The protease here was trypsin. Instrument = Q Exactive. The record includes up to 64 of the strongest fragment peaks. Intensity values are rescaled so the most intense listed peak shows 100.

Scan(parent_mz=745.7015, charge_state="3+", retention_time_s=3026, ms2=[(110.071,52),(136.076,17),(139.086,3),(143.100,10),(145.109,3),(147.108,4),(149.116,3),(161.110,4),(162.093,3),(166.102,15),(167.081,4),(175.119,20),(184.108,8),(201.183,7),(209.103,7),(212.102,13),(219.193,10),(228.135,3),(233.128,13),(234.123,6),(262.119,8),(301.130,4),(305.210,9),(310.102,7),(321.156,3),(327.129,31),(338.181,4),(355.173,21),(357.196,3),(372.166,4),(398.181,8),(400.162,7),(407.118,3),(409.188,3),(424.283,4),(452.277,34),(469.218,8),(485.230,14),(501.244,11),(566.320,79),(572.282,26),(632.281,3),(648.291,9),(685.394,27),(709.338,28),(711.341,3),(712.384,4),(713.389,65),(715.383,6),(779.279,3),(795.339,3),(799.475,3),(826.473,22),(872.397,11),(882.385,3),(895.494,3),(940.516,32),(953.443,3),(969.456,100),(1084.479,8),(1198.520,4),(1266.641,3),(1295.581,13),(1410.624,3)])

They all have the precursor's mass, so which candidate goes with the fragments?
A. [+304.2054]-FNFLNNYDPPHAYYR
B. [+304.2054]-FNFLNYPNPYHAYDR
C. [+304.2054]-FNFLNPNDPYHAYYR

Best fit: C

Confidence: 0.99
What each peak is:
m/z 175.119: y1
m/z 338.181: y2
m/z 501.244: y3
m/z 572.282: y4
m/z 709.338: y5
m/z 355.173: y5^2+
m/z 872.397: y6
m/z 969.456: y7
m/z 485.230: y7^2+
m/z 1084.479: y8
m/z 1198.520: y9
m/z 1295.581: y10
m/z 648.291: y10^2+
m/z 452.277: b1
m/z 566.320: b2
m/z 713.389: b3
m/z 826.473: b4
m/z 940.516: b5
m/z 1266.641: b8
m/z 321.156: y2-NH3
m/z 424.283: a1
m/z 685.394: a3
m/z 184.108: int NP-CO
m/z 209.103: int HA
m/z 212.102: int NP
m/z 228.135: int LN
m/z 234.123: int NF-CO
m/z 262.119: int NF
m/z 301.130: int YH
m/z 327.129: int PND
m/z 372.166: int YHA
m/z 398.181: int PYH
m/z 469.218: int PYHA
m/z 632.281: int PYHAY
m/z 795.339: int PYHAYY
m/z 110.071: imm H
m/z 136.076: imm Y
m/z 305.210: tag ion